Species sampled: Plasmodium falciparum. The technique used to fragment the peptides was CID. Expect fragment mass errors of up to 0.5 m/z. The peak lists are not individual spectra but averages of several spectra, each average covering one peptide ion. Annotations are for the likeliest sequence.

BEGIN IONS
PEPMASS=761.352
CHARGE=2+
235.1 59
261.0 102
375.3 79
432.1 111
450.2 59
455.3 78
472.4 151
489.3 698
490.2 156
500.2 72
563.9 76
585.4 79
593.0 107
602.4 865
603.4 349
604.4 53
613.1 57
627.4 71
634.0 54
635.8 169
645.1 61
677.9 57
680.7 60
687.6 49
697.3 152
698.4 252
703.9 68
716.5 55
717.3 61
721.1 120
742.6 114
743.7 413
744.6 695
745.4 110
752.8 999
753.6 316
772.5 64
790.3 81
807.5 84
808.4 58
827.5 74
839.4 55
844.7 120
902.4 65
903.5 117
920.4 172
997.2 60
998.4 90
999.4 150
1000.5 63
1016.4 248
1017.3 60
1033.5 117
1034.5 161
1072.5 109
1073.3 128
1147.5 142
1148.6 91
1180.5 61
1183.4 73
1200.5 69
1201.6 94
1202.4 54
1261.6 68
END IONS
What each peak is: y3 (375.3) | y4 (489.3) | y5 (602.4) | y9 (1072.5) | y10 (1200.5) | b2 (235.1) | b4 (450.2) | b7 (807.5) | b8 (920.4) | b9 (1033.5) | b10 (1147.5) | b11 (1261.6) | y5-NH3 (585.4) | y6-NH3 (698.4) | y7-NH3 (827.5) | b4-H2O (432.1) | b7-NH3 (790.3) | b8-H2O (902.4) | p-H2O++ (752.8) | y4 13C (490.2) | y5 13C (603.4) | b10 13C (1148.6)
Match: M(ox)SSQNNEIINNNK (99%)
Formula: C59H100N20O25S; Backbone bonds with an ion: 8 of 12; Order not fixed by the main ion series: M1-S2, N5-E7, N12-K13